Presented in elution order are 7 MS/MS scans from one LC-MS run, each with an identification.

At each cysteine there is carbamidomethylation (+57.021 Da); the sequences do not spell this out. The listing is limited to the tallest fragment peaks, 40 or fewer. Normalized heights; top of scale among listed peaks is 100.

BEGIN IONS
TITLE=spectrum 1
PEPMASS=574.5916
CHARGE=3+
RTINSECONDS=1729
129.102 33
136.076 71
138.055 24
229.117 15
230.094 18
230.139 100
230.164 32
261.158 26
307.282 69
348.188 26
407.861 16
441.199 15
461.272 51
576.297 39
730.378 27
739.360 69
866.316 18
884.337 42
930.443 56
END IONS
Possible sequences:
#1 GEHTESEGGVYDISNK (prob. 90%)
Marked peaks: 129.102 is y1-H2O | 136.076 is immonium Y | 229.117 is internal DI | 261.158 is y2 | 348.188 is y3 | 461.272 is y4 | 576.297 is y5 | 739.360 is y6 | 866.316 is b9-H2O | 884.337 is b9

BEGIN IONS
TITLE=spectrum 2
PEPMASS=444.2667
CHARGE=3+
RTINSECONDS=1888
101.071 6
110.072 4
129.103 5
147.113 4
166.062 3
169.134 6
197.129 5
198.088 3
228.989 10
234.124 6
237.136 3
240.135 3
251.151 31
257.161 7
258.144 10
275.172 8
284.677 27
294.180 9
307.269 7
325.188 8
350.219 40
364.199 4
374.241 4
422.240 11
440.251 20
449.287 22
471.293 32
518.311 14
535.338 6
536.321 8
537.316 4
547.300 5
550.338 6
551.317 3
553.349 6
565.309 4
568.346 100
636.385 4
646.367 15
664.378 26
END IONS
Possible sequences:
#1 LHVVSQVPPVQK (prob. 99%)
Marked peaks: 101.071 is immonium Q | 110.072 is immonium H | 129.103 is y1-H2O | 147.113 is y1 | 169.134 is internal VP-CO | 197.129 is internal VP | 237.136 is internal HV | 251.151 is b2 | 257.161 is y2-H2O | 258.144 is y2-NH3 | 275.172 is y2 | 284.677 is y5^2+ | 294.180 is internal VPP | 325.188 is internal QVP | 350.219 is b3 | 374.241 is y3 | 422.240 is b8-NH3^2+ | 449.287 is b4 | 471.293 is y4 | 518.311 is b5-H2O | 536.321 is b5 | 551.317 is y5-NH3 | 568.346 is y5 | 636.385 is a6 | 646.367 is b6-H2O | 664.378 is b6

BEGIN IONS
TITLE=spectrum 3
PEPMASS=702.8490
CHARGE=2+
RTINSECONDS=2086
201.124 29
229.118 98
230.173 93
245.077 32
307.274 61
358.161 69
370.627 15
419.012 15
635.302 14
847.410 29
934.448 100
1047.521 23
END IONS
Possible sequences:
#1 LDEISGANEESIK (prob. 90%)
Marked peaks: 201.124 is a2 | 229.118 is b2 | 245.077 is internal DE | 358.161 is b3 | 847.410 is y8 | 934.448 is y9

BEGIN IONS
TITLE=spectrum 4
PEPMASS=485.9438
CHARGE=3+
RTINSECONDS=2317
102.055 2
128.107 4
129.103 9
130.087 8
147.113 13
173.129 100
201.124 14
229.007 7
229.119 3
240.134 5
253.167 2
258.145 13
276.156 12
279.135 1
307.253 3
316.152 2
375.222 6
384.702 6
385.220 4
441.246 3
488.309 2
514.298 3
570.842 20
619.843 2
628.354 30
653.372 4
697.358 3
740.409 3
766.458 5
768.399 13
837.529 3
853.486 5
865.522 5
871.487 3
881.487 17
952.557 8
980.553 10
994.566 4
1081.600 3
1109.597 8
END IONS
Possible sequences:
#1 SLDLRPTNALVEK (prob. 99%)
Marked peaks: 102.055 is immonium E | 129.103 is y1-H2O | 130.087 is y1-NH3 | 147.113 is y1 | 173.129 is a2 | 201.124 is b2 | 229.119 is internal LD | 258.145 is y2-H2O | 276.156 is y2 | 316.152 is b3 | 375.222 is y3 | 385.220 is internal DLR | 488.309 is y4 | 514.298 is y9^2+ | 570.842 is y10^2+ | 619.843 is y11-NH3^2+ | 628.354 is y11^2+ | 853.486 is y8-H2O | 871.487 is y8 | 1081.600 is b10

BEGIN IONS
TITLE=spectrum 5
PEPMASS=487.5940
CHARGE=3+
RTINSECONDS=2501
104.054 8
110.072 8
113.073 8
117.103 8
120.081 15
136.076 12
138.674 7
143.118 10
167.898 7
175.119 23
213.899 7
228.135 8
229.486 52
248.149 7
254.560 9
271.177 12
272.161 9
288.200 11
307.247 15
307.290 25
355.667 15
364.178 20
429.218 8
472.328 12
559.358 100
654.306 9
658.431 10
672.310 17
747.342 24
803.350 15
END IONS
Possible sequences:
#1 GYVHTNMVSAILR (prob. 99%)
Marked peaks: 104.054 is immonium M | 110.072 is immonium H | 136.076 is immonium Y | 175.119 is y1 | 271.177 is y2-NH3 | 272.161 is internal SAI | 288.200 is y2 | 472.328 is y4 | 559.358 is y5 | 654.306 is b6-H2O | 658.431 is y6 | 672.310 is b6 | 803.350 is b7

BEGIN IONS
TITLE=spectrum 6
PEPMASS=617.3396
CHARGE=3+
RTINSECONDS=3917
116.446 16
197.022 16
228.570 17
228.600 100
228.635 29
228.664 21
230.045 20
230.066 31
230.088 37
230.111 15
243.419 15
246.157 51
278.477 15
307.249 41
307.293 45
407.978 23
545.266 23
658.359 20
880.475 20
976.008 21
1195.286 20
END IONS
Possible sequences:
#1 TPPTLEQLLAQLSPDAR (prob. 90%)
Marked peaks: 246.157 is y2 | 545.266 is y5 | 658.359 is y6 | 880.475 is b8

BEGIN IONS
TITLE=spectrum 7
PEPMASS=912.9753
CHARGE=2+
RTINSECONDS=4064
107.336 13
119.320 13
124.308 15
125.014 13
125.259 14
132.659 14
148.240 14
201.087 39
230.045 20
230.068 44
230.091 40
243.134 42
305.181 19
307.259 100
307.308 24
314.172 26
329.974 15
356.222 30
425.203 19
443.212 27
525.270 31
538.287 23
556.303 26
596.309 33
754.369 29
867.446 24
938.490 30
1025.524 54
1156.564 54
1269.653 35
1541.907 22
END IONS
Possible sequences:
#1 EALELIMSAISAAGYTGK (prob. 99%)
Marked peaks: 201.087 is b2 | 243.134 is internal LE | 305.181 is y3 | 314.172 is b3 | 425.203 is b4-H2O | 443.212 is b4 | 525.270 is y5 | 538.287 is b5-H2O | 556.303 is b5 | 596.309 is y6 | 754.369 is y8 | 867.446 is y9 | 938.490 is y10 | 1025.524 is y11 | 1156.564 is y12 | 1269.653 is y13

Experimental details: organism=Ixodes ricinus. The study asks whether mouse blood proteins taken up by Ixodes ricinus larvae persist through moulting into nymphs and during later starvation, which is relevant to alpha-Gal sensitisation by ticks. Larvae were fed on mice and moulted into nymphs, and pooled nymphs were analysed at 0, 10 and 20 weeks of starvation. Unfed larvae served as the negative control. Pooled ticks were crushed in PBS with protease inhibitor, then reduced, alkylated and cleaned by SP3. Trypsin/Lys-C digest; nano C18 LC with a 66 min gradient; Q Exactive data-dependent acquisition, top 12. The sample: material: whole tick protein extract (pooled ticks). The peptides result from digestion with trypsin. Tandem mass spectra were obtained on Q Exactive HF by means of HCD fragmentation.